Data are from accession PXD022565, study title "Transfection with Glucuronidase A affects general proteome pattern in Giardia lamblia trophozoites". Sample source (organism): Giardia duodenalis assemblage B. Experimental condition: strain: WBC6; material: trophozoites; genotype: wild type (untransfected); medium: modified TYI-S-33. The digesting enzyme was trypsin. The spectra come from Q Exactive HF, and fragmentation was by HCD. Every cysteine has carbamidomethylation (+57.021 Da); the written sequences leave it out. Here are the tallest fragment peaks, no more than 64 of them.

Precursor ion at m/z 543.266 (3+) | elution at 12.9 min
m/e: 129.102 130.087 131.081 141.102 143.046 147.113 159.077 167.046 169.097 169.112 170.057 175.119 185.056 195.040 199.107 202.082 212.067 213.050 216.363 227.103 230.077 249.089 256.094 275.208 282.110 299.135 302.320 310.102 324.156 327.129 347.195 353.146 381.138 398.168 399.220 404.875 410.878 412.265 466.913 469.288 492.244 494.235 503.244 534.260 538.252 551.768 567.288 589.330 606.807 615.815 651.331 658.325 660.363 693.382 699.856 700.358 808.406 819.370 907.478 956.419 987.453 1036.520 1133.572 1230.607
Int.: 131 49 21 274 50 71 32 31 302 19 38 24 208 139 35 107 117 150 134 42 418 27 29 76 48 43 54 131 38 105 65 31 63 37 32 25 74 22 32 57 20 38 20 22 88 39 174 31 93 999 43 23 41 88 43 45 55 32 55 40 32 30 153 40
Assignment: DNPAPPEVDSHGHKK
Assignment confidence: high, 99%
Mods: none
Elemental formula: C69H106N22O24
Calculated mass: 1626.7750 Da
Intensity explained: 76%
Cleavages seen: 12 of 14
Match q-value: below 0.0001
Measured neutral mass: 1626.776 Da
Order not shown by the fragments: D1-N2, S10-H11
Assignments:
  129.102 y1-H2O
  130.087 y1-NH3
  141.102 int. PA-CO
  147.113 y1
  169.097 int. PA
  199.107 int. PE-CO
  202.082 a2
  212.067 b2-H2O
  213.050 b2-NH3
  227.103 int. PE
  230.077 b2
  275.208 y2
  299.135 a3
  310.102 b3-NH3
  324.156 int. PPE
  327.129 b3
  347.195 y6 2+
  381.138 b4-NH3
  398.168 b4
  412.265 y3
  466.913 y13 3+
  469.288 y4
  492.244 int. PAPPE
  538.252 int. PPEVD
  567.288 y10 2+
  606.807 y11-H2O 2+
  615.815 y11 2+
  651.331 y12 2+
  693.382 y6
  699.856 y13 2+
  700.358 y13 2+ M+1
  808.406 y7
  907.478 y8
  1036.520 y9
  1133.572 y10
  1230.607 y11